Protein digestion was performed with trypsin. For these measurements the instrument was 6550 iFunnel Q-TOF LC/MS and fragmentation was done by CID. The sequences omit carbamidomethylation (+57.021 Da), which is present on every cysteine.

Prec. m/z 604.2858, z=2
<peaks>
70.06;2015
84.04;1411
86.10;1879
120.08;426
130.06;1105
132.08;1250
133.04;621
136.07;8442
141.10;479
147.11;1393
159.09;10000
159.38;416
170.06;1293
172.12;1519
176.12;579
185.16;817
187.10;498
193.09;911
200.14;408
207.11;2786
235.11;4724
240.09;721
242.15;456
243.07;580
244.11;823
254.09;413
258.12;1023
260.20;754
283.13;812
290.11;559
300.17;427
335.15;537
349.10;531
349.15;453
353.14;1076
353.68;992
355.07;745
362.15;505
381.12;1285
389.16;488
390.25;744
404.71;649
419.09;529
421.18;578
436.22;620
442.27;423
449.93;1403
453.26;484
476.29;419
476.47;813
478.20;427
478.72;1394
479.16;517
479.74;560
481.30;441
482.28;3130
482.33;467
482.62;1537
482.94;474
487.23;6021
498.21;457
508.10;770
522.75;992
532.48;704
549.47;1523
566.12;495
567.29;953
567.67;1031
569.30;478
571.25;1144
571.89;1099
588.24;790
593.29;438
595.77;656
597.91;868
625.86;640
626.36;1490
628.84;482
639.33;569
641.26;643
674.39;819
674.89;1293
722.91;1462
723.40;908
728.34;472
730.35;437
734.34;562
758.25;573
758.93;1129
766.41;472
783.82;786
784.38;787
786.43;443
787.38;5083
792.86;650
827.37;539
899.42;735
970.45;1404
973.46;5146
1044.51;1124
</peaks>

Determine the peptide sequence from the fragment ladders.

The neutral mass is 1206.557 Da for the 2+ precursor at m/z 604.2858.

y fragments, read from the C-terminus, starting with one water and one proton (19.018):
y1 147.11: +128.09 = K
y2 260.20: +113.09 = L/I
y4 567.29: +307.09 = a gap that may be C(+57.02) + F (this step gives no order)
y5 730.35: +163.06 = Y
y6 787.38: +57.03 = G
y7 973.46: +186.08 = W
y8 1044.51: +71.05 = A
Interval from the last y ion to the full peptide (MH+): 163.05 = Y

Beginning at a proton (1.007), read the b ions from the N-terminus:
b2 235.11: +234.10 = a gap that may be A + Y, or F + S, or H + P (this step gives no order)
b3 421.18: +186.07 = W
b4 478.20: +57.02 = G
b5 641.26: +163.06 = Y

Result: YAWGY{307.09}LK, incomplete where a mass is shown. Read L as L or I.

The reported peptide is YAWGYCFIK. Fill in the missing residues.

307.09 = C[Carbamidomethyl]F (calculated 307.099)
Its calculated mass is 1206.553 Da, and the precursor gives 1206.557.

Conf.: 99%
Identified fragments: [(147.11, "y1+"), (260.20, "y2+"), (567.29, "y4+"), (730.35, "y5+"), (787.38, "y6+"), (973.46, "y7+"), (487.23, "y7++"), (1044.51, "y8+"), (522.75, "y8++"), (235.11, "b2+"), (421.18, "b3+"), (478.20, "b4+"), (641.26, "b5+"), (478.72, "y7-NH3++"), (207.11, "a2+"), (595.77, "precursor-NH3++"), (244.11, "internal WG"), (258.12, "internal AW"), (86.10, "Imm-L/I"), (120.08, "Imm-F"), (136.07, "Imm-Y"), (159.09, "Imm-W")]